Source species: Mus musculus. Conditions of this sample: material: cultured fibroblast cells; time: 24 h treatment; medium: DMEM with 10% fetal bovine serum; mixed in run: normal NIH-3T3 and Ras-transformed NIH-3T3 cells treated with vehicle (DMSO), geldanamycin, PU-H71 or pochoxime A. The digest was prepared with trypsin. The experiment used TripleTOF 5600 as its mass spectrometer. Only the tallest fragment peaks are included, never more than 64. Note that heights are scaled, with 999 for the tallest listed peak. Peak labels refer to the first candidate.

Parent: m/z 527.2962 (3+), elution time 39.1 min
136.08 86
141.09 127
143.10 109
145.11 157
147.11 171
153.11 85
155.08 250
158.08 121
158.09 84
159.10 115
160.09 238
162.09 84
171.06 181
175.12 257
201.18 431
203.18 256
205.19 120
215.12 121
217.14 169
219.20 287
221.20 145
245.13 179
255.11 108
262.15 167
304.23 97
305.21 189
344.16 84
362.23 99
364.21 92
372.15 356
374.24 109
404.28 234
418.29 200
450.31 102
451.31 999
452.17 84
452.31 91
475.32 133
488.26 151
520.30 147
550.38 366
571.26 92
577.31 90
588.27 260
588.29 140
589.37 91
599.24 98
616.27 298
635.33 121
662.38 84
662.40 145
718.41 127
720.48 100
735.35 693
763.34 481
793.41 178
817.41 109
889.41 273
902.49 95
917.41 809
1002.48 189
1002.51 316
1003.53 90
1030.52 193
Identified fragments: y1-NH3+ at 158.09, y1+ at 175.12, whole tag at 305.21, b1+ at 404.28, b2+ at 475.32, b3+ at 589.37, y5+ at 662.40, b4+ at 718.41
Best hit: [iTRAQ8plex]-VANEAEFILNR
Confidence: 90%
Mods: an iTRAQ 8-plex tag on the N-terminus; Formula: C63[13C]7H114N19[15N]O21; Theoretical neutral mass: 1578.8673 Da; Precursor mass error: -0.3 ppm; Share of listed intensity explained: 10%; Cleavages seen: 6 of 10; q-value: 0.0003; Protein's organism: Mus musculus; Precursor neutral mass: 1578.867 Da